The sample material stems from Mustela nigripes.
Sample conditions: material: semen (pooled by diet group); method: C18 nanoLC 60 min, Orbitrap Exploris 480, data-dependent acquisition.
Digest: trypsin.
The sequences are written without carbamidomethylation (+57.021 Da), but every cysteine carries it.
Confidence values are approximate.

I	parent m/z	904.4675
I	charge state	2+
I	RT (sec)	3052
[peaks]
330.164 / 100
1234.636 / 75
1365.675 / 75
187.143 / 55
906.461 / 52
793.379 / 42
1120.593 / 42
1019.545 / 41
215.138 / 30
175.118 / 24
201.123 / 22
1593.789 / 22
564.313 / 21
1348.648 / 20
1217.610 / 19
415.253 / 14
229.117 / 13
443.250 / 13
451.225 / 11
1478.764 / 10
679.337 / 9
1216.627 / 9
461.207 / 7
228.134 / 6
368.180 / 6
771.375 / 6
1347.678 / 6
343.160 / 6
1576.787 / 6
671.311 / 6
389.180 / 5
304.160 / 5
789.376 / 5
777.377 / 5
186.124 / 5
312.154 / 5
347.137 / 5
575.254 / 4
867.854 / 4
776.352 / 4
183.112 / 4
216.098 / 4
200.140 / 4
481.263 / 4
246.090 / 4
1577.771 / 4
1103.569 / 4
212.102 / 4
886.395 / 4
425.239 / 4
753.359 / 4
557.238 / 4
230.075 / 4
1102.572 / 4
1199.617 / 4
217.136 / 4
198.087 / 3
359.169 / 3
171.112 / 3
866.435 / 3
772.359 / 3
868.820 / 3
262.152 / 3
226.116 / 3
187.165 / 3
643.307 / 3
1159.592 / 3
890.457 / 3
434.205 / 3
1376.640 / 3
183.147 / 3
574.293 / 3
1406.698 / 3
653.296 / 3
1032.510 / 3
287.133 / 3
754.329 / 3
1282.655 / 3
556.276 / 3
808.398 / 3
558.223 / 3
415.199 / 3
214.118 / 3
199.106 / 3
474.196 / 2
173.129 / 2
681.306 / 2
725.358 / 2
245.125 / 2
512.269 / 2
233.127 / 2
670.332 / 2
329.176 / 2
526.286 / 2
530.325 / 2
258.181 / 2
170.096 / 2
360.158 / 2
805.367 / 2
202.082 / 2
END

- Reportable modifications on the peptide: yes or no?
  No, there is none to report.

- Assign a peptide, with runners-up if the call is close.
  * TLDIMNTLINDIFER (99%)

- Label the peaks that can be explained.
  y1 = 175.118, y2 = 304.160, y3 = 451.225, y4 = 564.313, y5 = 679.337, y6 = 793.379, y7 = 906.461, y8 = 1019.545, y9 = 1120.593, y10 = 1234.636, y11 = 1365.675, y12 = 1478.764, y13 = 1593.789, b2 = 215.138, b3 = 330.164, b4 = 443.250, b5 = 574.293, b7 = 789.376, y2-NH3 = 287.133, y3-NH3 = 434.205, y6-NH3 = 776.352, y9-NH3 = 1103.569, y10-H2O = 1216.627, y10-NH3 = 1217.610, y11-H2O = 1347.678, y11-NH3 = 1348.648, b3-H2O = 312.154, b4-H2O = 425.239, b5-H2O = 556.276, b7-H2O = 771.375, a2 = 187.143, a4 = 415.253, int. NT-H2O = 198.087, int. IN-CO = 200.140, int. LD-CO = 201.123, int. ND-CO = 202.082, int. NT = 216.098, int. IN = 228.134, int. LD = 229.117, int. ND = 230.075, int. MN = 246.090, int. IND = 343.160, int. MNT = 347.137, int. DIM = 360.158, int. DIMN = 474.196

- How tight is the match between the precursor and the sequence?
  The theoretical m/z is 904.4666, which gives an error of +1.0 ppm.

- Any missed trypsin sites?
  No, none.

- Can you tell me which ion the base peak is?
  Peak at m/z 330.164, assigned b3: the first 3 residues (TLD), charge 1+.

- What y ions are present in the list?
  y1, y2, y3, y4, y5, y6, y7, y8, y9, y10, y11, y12 and y13.